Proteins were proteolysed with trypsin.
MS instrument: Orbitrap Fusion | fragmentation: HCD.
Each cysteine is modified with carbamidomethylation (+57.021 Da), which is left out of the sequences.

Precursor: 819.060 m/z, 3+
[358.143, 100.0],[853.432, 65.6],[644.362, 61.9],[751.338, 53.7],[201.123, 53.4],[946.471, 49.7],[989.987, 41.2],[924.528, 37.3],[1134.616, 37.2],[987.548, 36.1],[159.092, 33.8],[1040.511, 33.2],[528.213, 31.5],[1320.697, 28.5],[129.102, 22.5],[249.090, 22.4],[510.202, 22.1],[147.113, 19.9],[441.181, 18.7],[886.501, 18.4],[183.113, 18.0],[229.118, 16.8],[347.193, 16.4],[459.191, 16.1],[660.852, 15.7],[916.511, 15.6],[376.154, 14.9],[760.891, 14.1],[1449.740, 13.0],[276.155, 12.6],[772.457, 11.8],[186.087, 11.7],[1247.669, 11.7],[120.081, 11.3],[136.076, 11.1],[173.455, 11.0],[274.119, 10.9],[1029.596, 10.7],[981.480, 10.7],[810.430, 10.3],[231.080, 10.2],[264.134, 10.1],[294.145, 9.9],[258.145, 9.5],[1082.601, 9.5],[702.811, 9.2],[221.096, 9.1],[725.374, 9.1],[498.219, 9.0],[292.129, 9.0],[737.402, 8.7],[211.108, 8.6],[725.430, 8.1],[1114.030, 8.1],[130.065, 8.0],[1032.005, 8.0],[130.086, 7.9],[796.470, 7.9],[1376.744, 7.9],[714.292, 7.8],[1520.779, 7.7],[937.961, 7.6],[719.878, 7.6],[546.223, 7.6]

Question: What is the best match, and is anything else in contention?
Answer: EVM[+15.9949]TSWANAEWFTNKPSLAEK, near certain, 99%

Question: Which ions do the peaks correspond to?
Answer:
m/z 120.08: F immonium
m/z 129.10: y1-H2O
m/z 130.09: y1-NH3
m/z 147.11: y1
m/z 159.09: W immonium
m/z 186.09: int. AN
m/z 201.12: a2
m/z 211.11: b2-H2O
m/z 221.10: int. M[+15.9949]T-CO
m/z 229.12: b2
m/z 231.08: int. M[+15.9949]T-H2O
m/z 249.09: int. M[+15.9949]T
m/z 258.15: y2-H2O
m/z 274.12: int. SW
m/z 276.16: y2
m/z 347.19: y3
m/z 358.14: b3-H2O
m/z 376.15: b3
m/z 459.19: b4-H2O
m/z 546.22: b5-H2O
m/z 644.36: y6
m/z 660.85: y11 2+
m/z 725.37: y12 2+
m/z 760.89: y13 2+
m/z 772.46: y7
m/z 853.43: y15 2+
m/z 886.50: y8
m/z 937.96: y16-NH3 2+
m/z 946.47: y16 2+
m/z 981.48: y17-NH3 2+
m/z 987.55: y9
m/z 989.99: y17 2+
m/z 1032.01: y18-NH3 2+
m/z 1040.51: y18 2+
m/z 1114.03: y19 2+
m/z 1134.62: y10
m/z 1320.70: y11
m/z 1449.74: y12
m/z 1520.78: y13

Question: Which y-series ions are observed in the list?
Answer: y1, y2, y3, y6, y7, y8, y9, y10, y11, y12, y13, y15, y16, y17, y18 and y19.

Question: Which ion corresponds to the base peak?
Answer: That's b3-H2O at m/z 358.143, in other words the first 3 residues (EVM), charge 1+ after loss of water.

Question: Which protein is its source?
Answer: Aconitate hydratase B (acnB, A0AA86AM91, Sulfurospirillum multivorans), residues 147 to 167.